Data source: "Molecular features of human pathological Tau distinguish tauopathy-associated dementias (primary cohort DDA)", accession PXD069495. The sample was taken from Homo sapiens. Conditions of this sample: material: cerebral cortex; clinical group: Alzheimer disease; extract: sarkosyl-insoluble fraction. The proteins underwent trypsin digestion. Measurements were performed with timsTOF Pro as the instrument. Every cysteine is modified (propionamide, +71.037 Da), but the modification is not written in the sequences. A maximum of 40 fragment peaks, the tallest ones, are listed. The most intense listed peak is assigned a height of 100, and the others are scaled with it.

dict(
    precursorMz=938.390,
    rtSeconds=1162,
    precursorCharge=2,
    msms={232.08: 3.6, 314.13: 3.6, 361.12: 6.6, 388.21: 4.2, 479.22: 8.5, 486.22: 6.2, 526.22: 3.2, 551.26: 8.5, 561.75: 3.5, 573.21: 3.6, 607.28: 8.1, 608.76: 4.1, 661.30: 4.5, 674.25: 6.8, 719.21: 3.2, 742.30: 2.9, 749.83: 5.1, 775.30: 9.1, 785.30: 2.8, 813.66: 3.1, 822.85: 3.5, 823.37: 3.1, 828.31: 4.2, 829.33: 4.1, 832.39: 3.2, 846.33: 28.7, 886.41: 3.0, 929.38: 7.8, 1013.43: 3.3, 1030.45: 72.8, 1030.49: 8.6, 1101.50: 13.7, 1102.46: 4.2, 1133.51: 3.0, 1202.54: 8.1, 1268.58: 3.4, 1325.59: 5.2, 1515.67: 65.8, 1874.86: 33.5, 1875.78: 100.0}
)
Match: GCEPDTTAPSGQNENER
Match confidence: highly likely
Other contenders: none
Formula: C72H114N24O33S
Calculated monoisotopic mass: 1874.7701 Da
Bonds covered: 6 of 16
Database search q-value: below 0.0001
Labelled peaks:
ion	m/z
y5	661.30
y9	1030.45
y10	1101.50
y11	1202.54
y14	1515.67
y15(2+)	822.85
b2	232.08
b3	361.12
b6	674.25
b7	775.30
b8	846.33
y7-17	829.33
y9-17	1013.43
y14-17(2+)	749.83
b8-18	828.31
parent-18(2+)	929.38
parent	1875.78
internal PDTTA	486.22